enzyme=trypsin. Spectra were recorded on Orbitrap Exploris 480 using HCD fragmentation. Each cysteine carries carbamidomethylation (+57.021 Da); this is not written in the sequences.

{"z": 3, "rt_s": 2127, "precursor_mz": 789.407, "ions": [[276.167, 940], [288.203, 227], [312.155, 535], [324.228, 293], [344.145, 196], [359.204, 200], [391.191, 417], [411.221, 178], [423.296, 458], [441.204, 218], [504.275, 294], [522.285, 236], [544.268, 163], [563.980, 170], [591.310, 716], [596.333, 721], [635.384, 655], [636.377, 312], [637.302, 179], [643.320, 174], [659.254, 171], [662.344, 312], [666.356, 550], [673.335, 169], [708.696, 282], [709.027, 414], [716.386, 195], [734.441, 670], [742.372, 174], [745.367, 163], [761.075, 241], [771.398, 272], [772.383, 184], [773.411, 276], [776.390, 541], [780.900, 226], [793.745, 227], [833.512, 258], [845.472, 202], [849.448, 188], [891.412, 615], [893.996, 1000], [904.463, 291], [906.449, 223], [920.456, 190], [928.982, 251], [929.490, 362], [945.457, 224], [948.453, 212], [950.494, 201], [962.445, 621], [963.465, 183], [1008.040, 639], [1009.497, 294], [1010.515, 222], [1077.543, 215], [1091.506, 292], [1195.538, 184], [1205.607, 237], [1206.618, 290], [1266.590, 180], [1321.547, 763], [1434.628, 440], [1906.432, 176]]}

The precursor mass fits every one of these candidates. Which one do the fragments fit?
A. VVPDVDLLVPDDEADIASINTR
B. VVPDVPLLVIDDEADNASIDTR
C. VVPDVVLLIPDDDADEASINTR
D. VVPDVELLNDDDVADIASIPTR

Option B. Counting the matched b and y ions gives 3 for A, 13 for B, 5 for C and 3 for D.

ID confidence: 0.99
Labelled peaks: 276.167 [y2]; 312.155 [internal-VPD]; 324.228 [internal-PLL]; 344.145 [internal-IDD]; 391.191 [y3]; 411.221 [b4]; 423.296 [internal-VPLL]; 504.275 [y4]; 591.310 [y5]; 662.344 [y6]; 776.390 [y7]; 833.512 [b8]; 891.412 [y8]; 920.456 [y17-NH3(2+)]; 962.445 [y9]; 1091.506 [y10]; 1321.547 [y12]; 1434.628 [y13]